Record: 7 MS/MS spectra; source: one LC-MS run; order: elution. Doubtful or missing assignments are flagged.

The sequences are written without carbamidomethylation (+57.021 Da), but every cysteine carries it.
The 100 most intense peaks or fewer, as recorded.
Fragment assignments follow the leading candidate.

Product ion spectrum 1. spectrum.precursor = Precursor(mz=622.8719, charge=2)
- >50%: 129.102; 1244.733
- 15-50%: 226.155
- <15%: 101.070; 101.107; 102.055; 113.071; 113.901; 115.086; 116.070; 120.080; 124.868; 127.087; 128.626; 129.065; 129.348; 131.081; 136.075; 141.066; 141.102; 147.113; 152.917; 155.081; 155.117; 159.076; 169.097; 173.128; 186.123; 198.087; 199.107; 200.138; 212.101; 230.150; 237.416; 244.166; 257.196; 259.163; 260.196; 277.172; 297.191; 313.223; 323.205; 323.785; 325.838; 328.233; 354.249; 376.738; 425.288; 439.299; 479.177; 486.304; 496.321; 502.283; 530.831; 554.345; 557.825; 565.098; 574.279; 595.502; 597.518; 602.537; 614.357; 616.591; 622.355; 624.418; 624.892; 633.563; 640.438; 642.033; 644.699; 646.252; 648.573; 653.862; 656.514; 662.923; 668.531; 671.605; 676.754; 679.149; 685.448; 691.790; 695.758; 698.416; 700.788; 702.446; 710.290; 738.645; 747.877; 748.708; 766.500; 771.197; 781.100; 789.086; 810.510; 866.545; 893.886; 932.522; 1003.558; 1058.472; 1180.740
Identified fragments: nothing assigned
Rank 1: unassigned
Precursor neutral mass: 1243.729 Da

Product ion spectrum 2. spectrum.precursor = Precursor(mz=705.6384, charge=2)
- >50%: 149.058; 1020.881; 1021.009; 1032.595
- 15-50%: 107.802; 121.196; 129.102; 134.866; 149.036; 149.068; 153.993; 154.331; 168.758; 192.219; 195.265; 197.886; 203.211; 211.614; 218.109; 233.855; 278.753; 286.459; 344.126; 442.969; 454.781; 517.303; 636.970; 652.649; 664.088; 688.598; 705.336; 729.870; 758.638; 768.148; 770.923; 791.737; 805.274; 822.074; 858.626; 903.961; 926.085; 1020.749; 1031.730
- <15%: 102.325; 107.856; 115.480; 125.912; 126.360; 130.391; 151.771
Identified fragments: nothing assigned
Rank 1: no confident match
Precursor neutral mass: 1409.262 Da

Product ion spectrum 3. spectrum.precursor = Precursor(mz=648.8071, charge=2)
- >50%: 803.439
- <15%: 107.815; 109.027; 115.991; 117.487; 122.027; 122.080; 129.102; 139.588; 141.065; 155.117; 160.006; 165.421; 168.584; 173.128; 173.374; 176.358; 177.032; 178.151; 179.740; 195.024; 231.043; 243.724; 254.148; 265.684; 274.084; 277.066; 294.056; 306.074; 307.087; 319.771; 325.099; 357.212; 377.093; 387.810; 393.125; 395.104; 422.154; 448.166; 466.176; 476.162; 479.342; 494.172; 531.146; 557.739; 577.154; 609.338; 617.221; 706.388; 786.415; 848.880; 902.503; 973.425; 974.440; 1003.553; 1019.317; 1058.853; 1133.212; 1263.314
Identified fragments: nothing assigned
Rank 1: not identified
Precursor neutral mass: 1295.600 Da

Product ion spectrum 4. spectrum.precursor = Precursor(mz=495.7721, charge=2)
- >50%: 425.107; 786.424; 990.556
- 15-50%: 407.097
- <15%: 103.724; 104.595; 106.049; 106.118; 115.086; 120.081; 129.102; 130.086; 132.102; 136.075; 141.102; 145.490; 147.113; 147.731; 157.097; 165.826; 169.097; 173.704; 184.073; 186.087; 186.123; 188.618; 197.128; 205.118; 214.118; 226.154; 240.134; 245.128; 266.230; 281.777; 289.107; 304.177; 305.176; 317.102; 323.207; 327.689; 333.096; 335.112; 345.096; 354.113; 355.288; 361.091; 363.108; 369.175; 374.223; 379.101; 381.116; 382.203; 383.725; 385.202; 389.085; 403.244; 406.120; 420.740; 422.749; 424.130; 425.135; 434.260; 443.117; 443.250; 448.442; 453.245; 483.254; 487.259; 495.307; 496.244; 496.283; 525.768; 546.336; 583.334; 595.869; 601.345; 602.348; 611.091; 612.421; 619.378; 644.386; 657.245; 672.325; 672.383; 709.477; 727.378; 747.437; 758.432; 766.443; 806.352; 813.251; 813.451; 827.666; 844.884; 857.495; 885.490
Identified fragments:
y1 106.049
y2 205.118
b2 304.177
b3 403.244
b5 601.345
b6 672.383
b7 786.424
b8 885.490
b8(2+) 443.250
b5-18 583.334
b6-18(2+) 327.689
b7-17(2+) 385.202
a6 644.386
a7 758.432
a8 857.495
p-17(2+) 487.259
internal PTANV 483.254
imm F 120.081
b5 iso1 602.348
Rank 1: FRVPTANVS (prob. 90%)
Theoretical neutral mass: 989.5294 Da
Matched intensity: 31%
Bond coverage: 6 of 8
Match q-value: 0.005
Organism: Homo sapiens
Precursor neutral mass: 989.530 Da

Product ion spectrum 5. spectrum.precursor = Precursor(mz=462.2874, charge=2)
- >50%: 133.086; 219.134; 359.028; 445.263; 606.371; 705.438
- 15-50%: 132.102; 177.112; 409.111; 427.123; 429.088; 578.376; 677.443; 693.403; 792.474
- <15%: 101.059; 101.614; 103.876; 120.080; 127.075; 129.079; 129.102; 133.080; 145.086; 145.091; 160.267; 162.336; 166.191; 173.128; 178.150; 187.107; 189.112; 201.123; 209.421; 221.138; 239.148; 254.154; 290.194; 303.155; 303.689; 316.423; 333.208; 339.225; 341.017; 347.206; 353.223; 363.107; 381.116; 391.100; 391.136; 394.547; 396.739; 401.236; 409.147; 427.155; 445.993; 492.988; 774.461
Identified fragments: nothing assigned
Rank 1: no peptide assigned
Precursor neutral mass: 922.560 Da

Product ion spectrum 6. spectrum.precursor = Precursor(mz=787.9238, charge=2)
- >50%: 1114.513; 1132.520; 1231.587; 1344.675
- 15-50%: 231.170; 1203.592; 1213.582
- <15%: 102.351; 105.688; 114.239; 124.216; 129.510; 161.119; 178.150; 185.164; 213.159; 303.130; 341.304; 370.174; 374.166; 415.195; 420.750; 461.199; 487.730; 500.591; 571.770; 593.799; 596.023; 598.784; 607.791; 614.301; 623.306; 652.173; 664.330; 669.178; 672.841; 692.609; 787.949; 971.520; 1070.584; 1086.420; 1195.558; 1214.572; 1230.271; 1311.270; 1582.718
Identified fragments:
y2 231.170
b4 303.130
b5 374.166
b6 461.199
b13 1132.520
b14 1231.587
b15 1344.675
b15(2+) 672.841
y2-18 213.159
b13-18 1114.513
b14-18 1213.582
b14-17(2+) 607.791
b15-17(2+) 664.330
a14 1203.592
Rank 1: ASSGASGGKIDNSVLVL (prob. 90%)
Theoretical neutral mass: 1573.8312 Da
Matched intensity: 69%
Bond coverage: 6 of 16
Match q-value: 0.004
Organism: Homo sapiens
Precursor neutral mass: 1573.833 Da

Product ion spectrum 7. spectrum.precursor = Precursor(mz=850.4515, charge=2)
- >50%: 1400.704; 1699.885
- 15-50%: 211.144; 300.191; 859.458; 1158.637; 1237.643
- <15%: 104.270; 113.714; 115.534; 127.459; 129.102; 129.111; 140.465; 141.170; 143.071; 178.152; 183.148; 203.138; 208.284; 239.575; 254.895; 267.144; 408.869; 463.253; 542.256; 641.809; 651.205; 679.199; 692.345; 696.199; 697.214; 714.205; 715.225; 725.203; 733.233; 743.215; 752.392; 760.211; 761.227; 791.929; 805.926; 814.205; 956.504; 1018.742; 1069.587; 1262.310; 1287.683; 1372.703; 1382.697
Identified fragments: nothing assigned
Rank 1: unidentified
Precursor neutral mass: 1698.888 Da

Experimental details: The sample originates from Homo sapiens. Sample preparation did not include digestion with a protease. Measured on Orbitrap Fusion Lumos.